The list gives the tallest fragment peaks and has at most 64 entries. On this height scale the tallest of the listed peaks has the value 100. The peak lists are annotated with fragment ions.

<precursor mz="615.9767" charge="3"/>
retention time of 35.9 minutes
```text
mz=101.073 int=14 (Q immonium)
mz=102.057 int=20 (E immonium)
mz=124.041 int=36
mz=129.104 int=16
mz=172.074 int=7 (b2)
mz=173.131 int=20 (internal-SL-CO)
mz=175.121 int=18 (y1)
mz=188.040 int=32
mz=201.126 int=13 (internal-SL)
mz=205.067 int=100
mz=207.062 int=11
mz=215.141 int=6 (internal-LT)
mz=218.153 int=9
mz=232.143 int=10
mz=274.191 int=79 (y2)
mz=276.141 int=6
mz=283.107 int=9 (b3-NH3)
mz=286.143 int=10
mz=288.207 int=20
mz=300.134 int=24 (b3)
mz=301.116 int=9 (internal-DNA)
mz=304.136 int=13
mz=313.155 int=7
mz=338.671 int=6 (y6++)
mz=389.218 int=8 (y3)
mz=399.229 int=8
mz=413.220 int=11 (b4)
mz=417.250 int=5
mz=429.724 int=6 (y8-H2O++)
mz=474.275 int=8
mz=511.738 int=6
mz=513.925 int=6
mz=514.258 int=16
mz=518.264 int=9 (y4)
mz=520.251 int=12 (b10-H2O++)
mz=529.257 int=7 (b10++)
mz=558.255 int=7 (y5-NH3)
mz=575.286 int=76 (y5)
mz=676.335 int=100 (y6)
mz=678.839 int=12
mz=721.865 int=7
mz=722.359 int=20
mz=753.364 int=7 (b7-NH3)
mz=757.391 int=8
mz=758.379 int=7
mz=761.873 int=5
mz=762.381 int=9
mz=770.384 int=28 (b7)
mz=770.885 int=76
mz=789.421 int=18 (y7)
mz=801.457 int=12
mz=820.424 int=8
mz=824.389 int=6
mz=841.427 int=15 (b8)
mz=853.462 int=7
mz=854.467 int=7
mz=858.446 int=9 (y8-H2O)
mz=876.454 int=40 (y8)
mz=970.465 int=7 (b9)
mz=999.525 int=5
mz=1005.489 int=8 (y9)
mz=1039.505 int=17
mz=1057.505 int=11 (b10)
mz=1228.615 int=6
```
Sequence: NGQLKDNAESLTGEDVR
Confidence: near certain
PTMs: none

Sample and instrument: Sample details: material: bacterial cells; medium: meat simulation medium; time: exponential growth phase. Digested with trypsin. The instrument was Q Exactive HF-X, and the fragmentation method was HCD.